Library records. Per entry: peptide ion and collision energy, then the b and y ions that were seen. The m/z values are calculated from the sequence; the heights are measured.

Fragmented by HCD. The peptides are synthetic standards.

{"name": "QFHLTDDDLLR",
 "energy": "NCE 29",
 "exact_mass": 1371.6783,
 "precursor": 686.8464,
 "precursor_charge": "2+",
 "mz": [1097.559, 972.406, 960.500, 847.416, 746.368, 631.341, 622.817, 549.283, 526.277, 516.314, 413.193, 401.287, 288.203, 276.134, 175.119],
 "height": [424, 31, 728, 999, 199, 189, 118, 835, 61, 205, 265, 234, 22, 22, 593],
 "annotation": ["y9", "b8", "y8", "y7", "y6", "y5", "y10 2+", "y9 2+", "b4", "y4", "b3", "y3", "y2", "b2", "y1"]}

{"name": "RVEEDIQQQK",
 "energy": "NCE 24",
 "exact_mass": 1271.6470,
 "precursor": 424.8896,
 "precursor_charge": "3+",
 "mz": [870.432, 759.400, 742.373, 644.373, 629.289, 531.289, 514.262, 435.719, 403.230, 385.219, 380.203, 371.690, 322.690, 315.148, 275.171, 266.148, 257.635, 256.177, 147.113],
 "height": [24, 41, 152, 51, 999, 346, 459, 4, 88, 214, 6, 18, 42, 19, 38, 32, 24, 57, 42],
 "annotation": ["b7", "y6", "b6", "y5", "b5", "y4", "b4", "b7 2+", "y3", "b3", "y6 2+", "b6 2+", "y5 2+", "b5 2+", "y2", "y4 2+", "b4 2+", "b2", "y1"]}

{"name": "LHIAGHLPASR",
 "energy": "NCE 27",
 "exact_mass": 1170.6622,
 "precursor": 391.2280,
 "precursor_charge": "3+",
 "mz": [921.526, 808.442, 742.436, 737.405, 680.384, 629.352, 543.325, 529.796, 492.293, 461.267, 435.271, 430.241, 404.725, 371.722, 369.206, 364.234, 340.696, 333.188, 315.180, 272.166, 262.151, 251.150, 215.624, 175.119],
 "height": [2, 26, 10, 23, 6, 200, 100, 24, 95, 128, 12, 999, 85, 22, 48, 43, 37, 69, 272, 19, 21, 221, 200, 39],
 "annotation": ["y9", "y8", "b7", "y7", "y6", "b6", "y5", "y10 2+", "b5", "y9 2+", "b4", "y4", "y8 2+", "b7 2+", "y7 2+", "b3", "y6 2+", "y3", "b6 2+", "y5 2+", "y2", "b2", "y4 2+", "y1"]}

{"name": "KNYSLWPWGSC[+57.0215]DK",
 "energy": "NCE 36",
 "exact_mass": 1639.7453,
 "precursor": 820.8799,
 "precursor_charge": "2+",
 "mz": [1398.615, 1235.551, 1148.519, 1035.435, 849.356, 792.404, 752.303, 606.325, 566.224, 509.202, 493.241, 425.182, 422.170, 406.208, 262.140, 243.145, 147.113],
 "height": [17, 44, 25, 186, 999, 52, 170, 51, 392, 162, 24, 5, 119, 56, 90, 84, 57],
 "annotation": ["y11", "y10", "y9", "y8", "y7", "b6", "y6", "b5", "y5", "y4", "b4", "y7 2+", "y3", "b3", "y2", "b2", "y1"]}

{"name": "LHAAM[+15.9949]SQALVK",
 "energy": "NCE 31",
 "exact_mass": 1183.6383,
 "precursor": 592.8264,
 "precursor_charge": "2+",
 "mz": [1038.540, 939.472, 934.503, 863.466, 826.388, 792.428, 540.260, 536.284, 413.697, 378.179, 359.265, 322.187, 251.150, 246.181, 147.113],
 "height": [55, 112, 667, 188, 164, 68, 60, 701, 71, 43, 48, 301, 999, 161, 258],
 "annotation": ["b10", "b9", "y9", "y8", "b8", "y7", "b5", "y10 2+", "b8 2+", "b7 2+", "y3", "b3", "b2", "y2", "y1"]}

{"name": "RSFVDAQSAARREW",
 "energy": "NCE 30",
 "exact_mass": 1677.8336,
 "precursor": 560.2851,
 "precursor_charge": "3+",
 "mz": [891.432, 804.400, 761.873, 718.357, 676.341, 673.358, 644.823, 605.304, 595.289, 537.776, 502.257, 490.277, 446.220, 438.228, 402.704, 394.712, 391.209, 338.674, 303.156, 244.140, 205.097],
 "height": [13, 33, 140, 46, 77, 11, 25, 530, 37, 999, 10, 32, 17, 14, 9, 9, 28, 36, 9, 9, 36],
 "annotation": ["b8", "b7", "y13 2+", "y12 2+", "b6", "b12 2+", "y11 2+", "b5", "y10 2+", "y9 2+", "y8 2+", "b4", "b8 2+", "y7 2+", "b7 2+", "y6 2+", "b3", "b6 2+", "b5 2+", "b2", "y1"]}

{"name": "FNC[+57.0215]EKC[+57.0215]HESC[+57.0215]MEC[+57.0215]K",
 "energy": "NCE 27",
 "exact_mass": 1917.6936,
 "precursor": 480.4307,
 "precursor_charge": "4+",
 "mz": [943.332, 829.298, 814.289, 806.786, 749.283, 742.265, 727.257, 684.762, 676.744, 620.714, 596.729, 591.216, 567.227, 553.213, 553.201, 551.192, 540.699, 538.193, 499.858, 488.692, 472.170, 451.499, 436.186, 422.149, 407.648, 398.155, 369.145, 364.132, 326.130, 307.143, 284.117, 262.119, 147.113],
 "height": [38, 38, 131, 25, 67, 33, 96, 31, 278, 63, 167, 999, 249, 393, 393, 13, 26, 11, 8, 48, 25, 11, 260, 22, 8, 57, 42, 28, 6, 277, 23, 74, 61],
 "annotation": ["y7", "y12 2+", "y6", "b12 2+", "y11 2+", "b11 2+", "y5", "y10 2+", "b10 2+", "y9 2+", "b9 2+", "y13 3+", "y4", "b8 2+", "y12 3+", "b4", "y8 2+", "b12 3+", "y11 3+", "b7 2+", "y7 2+", "b10 3+", "y3", "b3", "y6 2+", "b9 3+", "b8 3+", "y5 2+", "b7 3+", "y2", "y4 2+", "b2", "y1"]}